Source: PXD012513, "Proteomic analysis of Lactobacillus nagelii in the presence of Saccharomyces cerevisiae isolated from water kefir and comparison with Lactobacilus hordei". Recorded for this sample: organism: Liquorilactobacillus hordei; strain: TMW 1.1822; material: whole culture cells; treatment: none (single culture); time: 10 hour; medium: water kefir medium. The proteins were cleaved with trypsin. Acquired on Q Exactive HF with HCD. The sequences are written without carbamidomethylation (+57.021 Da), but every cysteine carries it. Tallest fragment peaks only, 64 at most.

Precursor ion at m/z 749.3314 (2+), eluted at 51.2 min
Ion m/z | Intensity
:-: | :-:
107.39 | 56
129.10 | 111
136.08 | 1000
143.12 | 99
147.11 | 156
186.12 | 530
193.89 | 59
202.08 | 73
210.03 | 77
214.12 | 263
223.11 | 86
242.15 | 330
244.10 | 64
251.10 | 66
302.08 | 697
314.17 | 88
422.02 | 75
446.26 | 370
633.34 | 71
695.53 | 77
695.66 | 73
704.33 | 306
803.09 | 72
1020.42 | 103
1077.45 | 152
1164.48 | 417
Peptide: LGYSGSNDPEEMAK, probability 0.90
Precursor error: +2.0 ppm
Share of listed intensity explained: 47%
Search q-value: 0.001
Measured neutral mass: 1496.648 Da
Residues the ladder does not order: L1-Y3, G5-D8, P9-E10, E11-A13
Ion assignments: 129.10 (y1-H2O), 136.08 (immonium Y), 143.12 (a2), 147.11 (y1), 202.08 (int(SN)), 223.11 (int(YS-CO)), 251.10 (int(YS)), 704.33 (y6), 1020.42 (b10), 1077.45 (y10), 1164.48 (y11)